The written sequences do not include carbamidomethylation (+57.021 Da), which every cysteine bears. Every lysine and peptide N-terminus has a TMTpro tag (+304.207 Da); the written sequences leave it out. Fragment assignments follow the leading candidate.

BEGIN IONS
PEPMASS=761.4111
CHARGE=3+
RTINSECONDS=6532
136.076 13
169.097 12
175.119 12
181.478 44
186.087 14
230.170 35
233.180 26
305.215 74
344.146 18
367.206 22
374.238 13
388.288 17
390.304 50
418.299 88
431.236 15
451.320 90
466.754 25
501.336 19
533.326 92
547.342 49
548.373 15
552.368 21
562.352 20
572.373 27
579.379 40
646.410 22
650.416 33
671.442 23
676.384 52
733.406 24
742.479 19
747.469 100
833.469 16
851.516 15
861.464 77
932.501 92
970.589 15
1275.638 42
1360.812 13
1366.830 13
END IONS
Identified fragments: y1 +K (451.32); y2 +Q (579.38); y3 +A (650.42); y4 +P (747.47); y4++ (374.24); b1 +L (418.30); b2 +E (547.34); b3 +Q[+0.9840] (676.38); b4 +G (733.41); b5 +Q (861.46); b6 +A (932.50); b9 +IDD (1275.64); y2-NH3 (562.35); a1 (390.30); a5 (833.47); internal-PA (169.10); internal-GQ (186.09); internal-IDD (344.15); whole tag (305.22)
ID: LEQ[+0.9840]GQAIDDLM[+15.9949]PAQK (almost certain, 99%)
Mods: deamidation on Q3 and oxidation on M11
Mass error: -0.3 ppm
Intensity explained: 64%
Bonds covered: 11 of 14
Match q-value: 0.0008

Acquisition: The study's record names Homo sapiens and Mus musculus. Recorded for this sample: run type: fraction series; material: hippocampus; tmt channels: wild type and Crbn knockout mice (4 each); fraction: 14. The protease here was trypsin. How were the spectra acquired? On Orbitrap Eclipse, using HCD.